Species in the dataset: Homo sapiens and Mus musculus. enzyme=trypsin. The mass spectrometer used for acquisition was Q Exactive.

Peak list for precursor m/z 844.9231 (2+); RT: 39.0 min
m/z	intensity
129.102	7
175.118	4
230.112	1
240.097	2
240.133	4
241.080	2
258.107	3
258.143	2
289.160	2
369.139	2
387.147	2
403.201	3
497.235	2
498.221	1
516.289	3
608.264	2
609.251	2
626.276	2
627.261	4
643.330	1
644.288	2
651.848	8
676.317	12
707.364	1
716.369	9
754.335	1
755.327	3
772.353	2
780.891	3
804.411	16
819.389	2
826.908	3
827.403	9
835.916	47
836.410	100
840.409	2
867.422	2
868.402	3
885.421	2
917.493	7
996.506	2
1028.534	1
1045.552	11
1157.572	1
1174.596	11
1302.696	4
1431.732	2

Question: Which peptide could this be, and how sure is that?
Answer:
#1 QEEKEQIKC(+57.02)LNNR	0.99

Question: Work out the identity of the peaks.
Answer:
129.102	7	none
175.118	4	y1
230.112	1	a2
240.097	2	b2-18
240.133	4	int EK-18
241.080	2	b2-17
258.107	3	b2
258.143	2	int EK
289.160	2	y2
369.139	2	b3-18
387.147	2	b3
403.201	3	y3
497.235	2	b4-18
498.221	1	b4-17
516.289	3	y4
608.264	2	none
609.251	2	none
626.276	2	b5-18
627.261	4	b5-17
643.330	1	y10-17^2
644.288	2	b5
651.848	8	y10^2
676.317	12	y5
707.364	1	y11-18^2
716.369	9	y11^2
754.335	1	b6-18
755.327	3	none
772.353	2	none
780.891	3	y12^2
804.411	16	y6
819.389	2	none
826.908	3	none
827.403	9	none
835.916	47	precursor-18^2
836.410	100	precursor-17^2
840.409	2	none
867.422	2	b7-18
868.402	3	b7-17
885.421	2	b7
917.493	7	y7
996.506	2	none
1028.534	1	y8-17
1045.552	11	y8
1157.572	1	y9-17
1174.596	11	y9
1302.696	4	y10
1431.732	2	y11

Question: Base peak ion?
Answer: m/z: 836.410 | Ion: precursor-17^2 | Description: the whole peptide after loss of ammonia

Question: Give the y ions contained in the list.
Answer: y1, y2, y3, y4, y5, y6, y7, y8, y9, y10, y11 and y12.

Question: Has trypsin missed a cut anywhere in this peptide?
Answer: After K4 and K8; 2 in total.